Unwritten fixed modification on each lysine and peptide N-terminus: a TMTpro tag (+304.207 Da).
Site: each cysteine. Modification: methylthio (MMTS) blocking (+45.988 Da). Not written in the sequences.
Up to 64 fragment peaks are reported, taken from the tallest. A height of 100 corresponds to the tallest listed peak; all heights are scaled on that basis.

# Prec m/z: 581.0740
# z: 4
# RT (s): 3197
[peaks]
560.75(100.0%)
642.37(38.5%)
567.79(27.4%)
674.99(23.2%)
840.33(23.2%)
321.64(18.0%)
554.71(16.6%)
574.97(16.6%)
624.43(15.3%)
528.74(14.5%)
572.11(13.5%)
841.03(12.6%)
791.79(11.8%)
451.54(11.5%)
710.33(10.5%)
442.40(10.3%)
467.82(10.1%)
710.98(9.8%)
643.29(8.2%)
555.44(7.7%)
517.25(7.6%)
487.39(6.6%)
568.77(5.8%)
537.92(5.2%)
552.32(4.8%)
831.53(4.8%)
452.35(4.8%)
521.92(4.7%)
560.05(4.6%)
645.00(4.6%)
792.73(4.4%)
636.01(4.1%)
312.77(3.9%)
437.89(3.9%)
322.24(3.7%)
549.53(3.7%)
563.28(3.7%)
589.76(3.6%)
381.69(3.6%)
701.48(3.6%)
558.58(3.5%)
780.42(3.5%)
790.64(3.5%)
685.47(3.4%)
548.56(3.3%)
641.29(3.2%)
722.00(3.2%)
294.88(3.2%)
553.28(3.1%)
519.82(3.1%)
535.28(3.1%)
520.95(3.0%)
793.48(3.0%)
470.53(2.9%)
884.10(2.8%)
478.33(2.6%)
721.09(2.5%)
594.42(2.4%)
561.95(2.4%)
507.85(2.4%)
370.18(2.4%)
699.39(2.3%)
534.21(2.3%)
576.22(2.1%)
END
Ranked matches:
1) HLSPYATLTVGDSSHK (prob. 99%)
Formula: C91[13C]14H167N23[15N]4O31
Monoisotopic mass: 2320.2672 Da
Bond coverage: 9 of 15
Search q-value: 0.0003
Source protein: Extended synaptotagmin-1 (ESYT1, Q9BSJ8)
Protein's organism: Homo sapiens
Precursor neutral mass: 2320.267 Da
Peaks accounted for: 560.75 y13^3+ | 642.37 b3 | 567.79 y8^2+ | 674.99 y10^2+ | 840.33 y13^2+ | 321.64 b3^2+ | 624.43 y9^2+ or b3-H2O | 791.79 y12^2+ | 451.54 y1 | 710.33 y11^2+ | 442.40 b1 | 467.82 y6^2+ | 643.29 b3 13C | 555.44 b2 | 452.35 y1 13C

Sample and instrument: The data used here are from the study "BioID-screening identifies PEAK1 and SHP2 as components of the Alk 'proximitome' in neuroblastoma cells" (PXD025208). The sample is from Homo sapiens. Sample details: strain: neuroblastoma cell line expressing inducible ALK-BirA*; material: cells; extract: streptavidin pull-down of biotinylated proteins. Protease: trypsin. Precursors were fragmented using CID; instrument: Orbitrap Fusion Lumos. Fragments were measured at unit resolution, so match them within 0.5 m/z.